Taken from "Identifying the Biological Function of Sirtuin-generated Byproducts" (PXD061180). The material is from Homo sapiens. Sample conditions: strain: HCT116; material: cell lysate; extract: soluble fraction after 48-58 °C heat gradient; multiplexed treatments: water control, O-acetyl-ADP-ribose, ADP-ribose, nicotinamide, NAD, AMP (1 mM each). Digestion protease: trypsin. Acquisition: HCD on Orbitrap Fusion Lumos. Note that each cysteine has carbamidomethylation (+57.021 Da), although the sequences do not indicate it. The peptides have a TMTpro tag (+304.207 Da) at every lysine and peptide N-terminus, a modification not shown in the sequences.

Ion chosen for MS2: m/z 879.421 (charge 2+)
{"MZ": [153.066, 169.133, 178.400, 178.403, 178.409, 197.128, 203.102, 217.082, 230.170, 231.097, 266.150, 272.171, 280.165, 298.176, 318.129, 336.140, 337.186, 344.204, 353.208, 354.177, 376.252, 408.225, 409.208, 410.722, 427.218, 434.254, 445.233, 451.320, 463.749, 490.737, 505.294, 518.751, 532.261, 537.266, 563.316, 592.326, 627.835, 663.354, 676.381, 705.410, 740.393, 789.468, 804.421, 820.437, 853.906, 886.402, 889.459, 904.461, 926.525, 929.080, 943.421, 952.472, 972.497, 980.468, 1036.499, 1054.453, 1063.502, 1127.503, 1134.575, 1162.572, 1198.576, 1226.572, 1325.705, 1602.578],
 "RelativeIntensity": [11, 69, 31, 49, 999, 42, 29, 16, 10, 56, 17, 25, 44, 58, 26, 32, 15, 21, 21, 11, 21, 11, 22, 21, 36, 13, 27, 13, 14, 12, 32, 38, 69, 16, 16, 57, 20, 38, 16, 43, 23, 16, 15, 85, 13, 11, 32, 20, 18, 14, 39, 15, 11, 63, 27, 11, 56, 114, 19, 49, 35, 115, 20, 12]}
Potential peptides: {"AESIDCM[Oxidation]VPVTES": "99%"}
Molecular formula: C66[13C]7H121N15[15N]2O28S2
Intensity explained: 33%
Source protein: WD repeat-containing protein 55 (WDR55, Q9H6Y2)
Measured neutral mass: 1756.827 Da
Peptide ends: one end was not made by the enzyme
Stretches of unproven order: P9-V10, T11-S13
Explained peaks:
217.082  y2-H2O
280.165  internal-PVT-H2O
298.176  internal-PVT
318.129  y3-H2O
336.140  y3
376.252  b1
427.218  internal-PVTE
505.294  b2
532.261  y5
592.326  b3
705.410  b4
820.437  b5
952.472  a6
980.468  b6
1063.502  b7-CH4SO
1127.503  b7
1162.572  b8-CH4SO
1198.576  a8
1226.572  b8